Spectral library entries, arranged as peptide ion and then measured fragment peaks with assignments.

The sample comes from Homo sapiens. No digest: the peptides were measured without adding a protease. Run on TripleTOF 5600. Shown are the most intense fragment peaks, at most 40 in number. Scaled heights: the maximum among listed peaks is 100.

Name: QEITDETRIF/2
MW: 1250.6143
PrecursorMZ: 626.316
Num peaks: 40
70.069 22
84.084 52
129.069 17
129.104 20
171.184 20
171.191 28
212.103 54
217.083 18
230.118 15 a2
240.095 22 b2-18
240.101 70
258.108 26 b2
258.114 30
429.262 14
435.263 14 y3
478.731 14
536.312 30
536.319 30 y4
536.330 29
603.279 16
617.297 33 prec-18(2+)
665.358 52 y5
780.370 20
780.390 35 y6
780.428 17
881.407 29
881.420 59
881.434 85 y7
881.444 51
881.462 18
994.510 32
994.526 19 y8
994.536 19
1233.601 100
1233.613 74
1233.628 65
1233.668 15
1251.627 18 prec
1251.652 17
1951.041 16
Assignment confidence: 99%